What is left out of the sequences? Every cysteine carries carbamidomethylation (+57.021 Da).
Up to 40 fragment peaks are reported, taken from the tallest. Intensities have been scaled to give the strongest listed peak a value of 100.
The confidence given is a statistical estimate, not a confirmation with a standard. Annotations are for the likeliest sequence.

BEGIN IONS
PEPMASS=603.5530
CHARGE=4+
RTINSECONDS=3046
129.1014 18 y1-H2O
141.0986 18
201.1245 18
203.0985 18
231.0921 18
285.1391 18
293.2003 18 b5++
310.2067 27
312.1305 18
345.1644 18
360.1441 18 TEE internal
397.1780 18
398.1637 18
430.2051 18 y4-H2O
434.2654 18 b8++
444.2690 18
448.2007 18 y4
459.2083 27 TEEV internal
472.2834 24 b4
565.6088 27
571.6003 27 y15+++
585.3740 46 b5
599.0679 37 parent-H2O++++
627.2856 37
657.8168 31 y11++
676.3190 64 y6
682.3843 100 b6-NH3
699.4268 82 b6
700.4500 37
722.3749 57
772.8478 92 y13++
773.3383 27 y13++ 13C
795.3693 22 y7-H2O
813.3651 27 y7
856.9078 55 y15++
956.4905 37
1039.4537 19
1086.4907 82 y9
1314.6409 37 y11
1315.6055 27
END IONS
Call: KFPVLNPATEEVICHVEEGDK
Conf.: favoured, 75%
Alternatives: KFPVINPATEEVICHVEEGDK - outside chance, 10%
The I/L forms fit the peaks equally well.
Observed mass: 2410.183 Da

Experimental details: Protease: trypsin.